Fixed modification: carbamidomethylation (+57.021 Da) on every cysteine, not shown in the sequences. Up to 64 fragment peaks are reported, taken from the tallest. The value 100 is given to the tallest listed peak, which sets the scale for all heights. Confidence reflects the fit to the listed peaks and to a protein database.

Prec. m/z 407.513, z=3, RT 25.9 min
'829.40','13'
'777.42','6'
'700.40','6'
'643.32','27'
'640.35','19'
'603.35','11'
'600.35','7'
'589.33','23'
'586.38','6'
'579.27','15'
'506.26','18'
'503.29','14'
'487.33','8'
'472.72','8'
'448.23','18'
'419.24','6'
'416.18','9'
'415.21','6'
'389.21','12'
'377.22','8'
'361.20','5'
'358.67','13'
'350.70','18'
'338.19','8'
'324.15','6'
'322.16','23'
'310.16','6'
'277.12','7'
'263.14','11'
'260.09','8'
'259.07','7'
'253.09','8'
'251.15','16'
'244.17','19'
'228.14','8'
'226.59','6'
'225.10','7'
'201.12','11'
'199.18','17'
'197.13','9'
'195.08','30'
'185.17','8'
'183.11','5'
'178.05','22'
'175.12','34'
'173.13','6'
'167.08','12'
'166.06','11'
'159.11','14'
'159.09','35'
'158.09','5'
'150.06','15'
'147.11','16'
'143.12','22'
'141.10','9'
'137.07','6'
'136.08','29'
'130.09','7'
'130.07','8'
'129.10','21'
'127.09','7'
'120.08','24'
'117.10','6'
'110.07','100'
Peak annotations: imm. H 110.07, y1-NH3 158.09, imm. W 159.09, y1 175.12, b2-H2O 259.07, y5(2+) 358.67, y2 361.20, y6(2+) 416.18, y3 448.23, y7(2+) 472.72, y4 579.27
First choice: EM[Oxidation]LDHMSWR
Match confidence: firm, 99%
Other possibilities: nothing close
PTMs: oxidation on M2; Formula: C51H77N15O16S2; Monoisotopic mass: 1219.5114 Da; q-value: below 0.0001; Measured neutral mass: 1219.517 Da; Residues whose order the peaks leave open: E1-M2
Probable second peptide in the scan: IHSVLDWHHTNLR/4 at m/z 407.72, with b2 251.15, b3 338.19, y4 503.29, y5 640.35, y6 777.42

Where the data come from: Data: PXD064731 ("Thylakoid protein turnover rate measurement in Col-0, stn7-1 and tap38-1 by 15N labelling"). In terms of species, the sample is from Arabidopsis thaliana. The sample: strain: Col-0; genotype: wild type; treatment: 15N metabolic labelling. Cleavage enzyme: trypsin. Tandem mass spectra were obtained on Orbitrap Exploris 240 by means of HCD fragmentation.